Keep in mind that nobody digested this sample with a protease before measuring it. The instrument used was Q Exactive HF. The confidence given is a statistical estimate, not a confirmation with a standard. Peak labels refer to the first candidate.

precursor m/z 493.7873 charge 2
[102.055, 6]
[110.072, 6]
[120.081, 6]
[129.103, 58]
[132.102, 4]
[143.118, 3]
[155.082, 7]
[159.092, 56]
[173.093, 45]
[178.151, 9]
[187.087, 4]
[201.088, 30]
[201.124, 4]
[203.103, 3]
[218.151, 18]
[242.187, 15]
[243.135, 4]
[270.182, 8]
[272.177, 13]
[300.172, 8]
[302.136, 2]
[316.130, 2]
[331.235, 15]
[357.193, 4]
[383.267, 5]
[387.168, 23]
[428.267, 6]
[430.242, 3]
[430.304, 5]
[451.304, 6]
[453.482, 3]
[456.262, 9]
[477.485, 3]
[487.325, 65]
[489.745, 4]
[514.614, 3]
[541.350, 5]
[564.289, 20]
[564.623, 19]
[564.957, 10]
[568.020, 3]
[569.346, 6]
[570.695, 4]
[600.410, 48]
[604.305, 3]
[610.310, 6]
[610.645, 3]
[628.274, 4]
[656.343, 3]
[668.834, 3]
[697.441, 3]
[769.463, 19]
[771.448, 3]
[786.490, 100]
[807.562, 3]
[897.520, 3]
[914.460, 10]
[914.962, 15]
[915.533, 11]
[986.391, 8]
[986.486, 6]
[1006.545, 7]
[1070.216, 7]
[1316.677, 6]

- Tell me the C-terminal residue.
  That is alanine (A).

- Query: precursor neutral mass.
  It is 985.560 Da, since (m/z − 1.00728) × 2 gives that value.

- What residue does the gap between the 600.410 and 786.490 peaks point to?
  The gap is 186.080, which matches tryptophan (W), residue mass 186.079.

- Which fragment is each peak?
  102.055 = imm(E) | 159.092 = imm(W) | 173.093 = a2 | 201.088 = b2 | 201.124 = y2-NH3 | 218.151 = y2 | 242.187 = int LK | 270.182 = int LGV | 272.177 = int WL-CO | 300.172 = int WL | 316.130 = int EW | 331.235 = y3 | 357.193 = int WLG | 383.267 = int LGVL | 387.168 = b3 | 430.304 = y4 | 456.262 = int WLGV | 487.325 = y5 | 600.410 = y6 | 656.343 = b6 | 769.463 = y7-NH3 | 786.490 = y7 | 897.520 = b8 | 915.533 = y8

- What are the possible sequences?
  AEWLGVLKA 99%

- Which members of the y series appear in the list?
  y2, y3, y4, y5, y6, y7 and y8.

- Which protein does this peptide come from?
  Mediator of RNA polymerase II transcription subunit 12 (MED12, Q93074), residues 1090 to 1098.